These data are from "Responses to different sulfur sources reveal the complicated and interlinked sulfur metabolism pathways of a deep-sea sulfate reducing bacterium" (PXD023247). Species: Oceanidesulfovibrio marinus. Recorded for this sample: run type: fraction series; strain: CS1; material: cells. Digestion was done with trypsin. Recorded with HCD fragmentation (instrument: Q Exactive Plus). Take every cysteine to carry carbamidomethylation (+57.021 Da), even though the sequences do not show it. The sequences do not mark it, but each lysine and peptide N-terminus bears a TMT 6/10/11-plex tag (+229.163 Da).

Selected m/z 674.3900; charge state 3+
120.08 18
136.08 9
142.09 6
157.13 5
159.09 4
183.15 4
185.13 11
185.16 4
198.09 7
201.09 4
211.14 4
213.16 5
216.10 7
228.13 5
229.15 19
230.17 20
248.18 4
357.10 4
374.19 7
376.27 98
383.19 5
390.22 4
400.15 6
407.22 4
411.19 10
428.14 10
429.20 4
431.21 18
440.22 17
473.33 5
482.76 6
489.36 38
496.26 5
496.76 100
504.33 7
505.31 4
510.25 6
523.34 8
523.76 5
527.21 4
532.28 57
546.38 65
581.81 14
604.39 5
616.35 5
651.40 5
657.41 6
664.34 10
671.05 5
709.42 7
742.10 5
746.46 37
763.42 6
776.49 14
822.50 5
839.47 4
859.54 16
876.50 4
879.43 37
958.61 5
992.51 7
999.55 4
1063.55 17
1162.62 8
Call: M[Oxidation]VGMTNLAVLAEGIK, probability 65%; MVGM[Oxidation]TNLAVLAEGIK, probability 30%
The peaks do not settle the modification site.
Precursor neutral mass: 2020.148 Da
Identified fragments (top candidate): internal LA-CO (157.13), internal LA (185.13), internal VL-CO (185.16), internal TN-H2O (198.09), internal AE (201.09), internal VL (213.16), internal TN (216.10), internal NL (228.13), intact tag (230.17), y1 (376.27), y2 (489.36), y3 (546.38), y4-H2O (657.41), b4 (664.34), y5 (746.46), y6 (859.54), b6 (879.43), y7 (958.61), b7 (992.51), b8-CH4SO (999.55), b8 (1063.55), b9 (1162.62)